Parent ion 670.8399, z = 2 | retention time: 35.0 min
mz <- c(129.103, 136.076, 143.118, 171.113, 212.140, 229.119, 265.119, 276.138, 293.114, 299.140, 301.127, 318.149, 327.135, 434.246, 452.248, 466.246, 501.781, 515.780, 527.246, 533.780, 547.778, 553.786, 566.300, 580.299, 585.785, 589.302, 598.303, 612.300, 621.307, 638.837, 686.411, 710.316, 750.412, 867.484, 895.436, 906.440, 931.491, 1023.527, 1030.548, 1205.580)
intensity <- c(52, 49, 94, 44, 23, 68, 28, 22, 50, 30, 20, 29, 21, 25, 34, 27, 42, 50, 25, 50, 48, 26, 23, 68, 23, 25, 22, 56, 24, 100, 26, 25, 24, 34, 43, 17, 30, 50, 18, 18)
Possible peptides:
  GLM(ox)KGKHYYEV, 99%
Mods: oxidation on M3
Calculated monoisotopic mass: 1339.6595 Da
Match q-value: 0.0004
Source protein: ATP-dependent RNA helicase DDX1 (DDX1, Q92499)
Protein's organism: Homo sapiens
Fragment annotation:
136.076 → Y immonium
143.118 → a2
171.113 → b2
229.119 → y2-H2O
265.119 → internal YE-CO
276.138 → internal M(ox)K
293.114 → internal YE
299.140 → internal YY-CO
318.149 → b3
327.135 → internal YY
466.246 → b8++
547.778 → b9++
553.786 → y9-CH4SO++
585.785 → y9++
612.300 → b10++
638.837 → precursor-CH4SO++
710.316 → y5
750.412 → b7-H2O
867.484 → b8-CH4SO
895.436 → y7
931.491 → b8
1023.527 → y8
1030.548 → b9-CH4SO
1205.580 → b10-H2O

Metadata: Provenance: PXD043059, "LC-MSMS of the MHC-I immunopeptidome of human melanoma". The sample was prepared from Homo sapiens. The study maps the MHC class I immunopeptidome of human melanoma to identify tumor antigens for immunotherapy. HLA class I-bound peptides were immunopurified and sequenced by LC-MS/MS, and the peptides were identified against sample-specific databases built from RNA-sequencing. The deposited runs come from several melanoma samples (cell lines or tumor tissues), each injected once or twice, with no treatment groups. Sample conditions: extract: MHC class I immunoprecipitated peptides. The peptides were not produced by a protease digestion step. The mass spectrometer used for acquisition was orbitrap.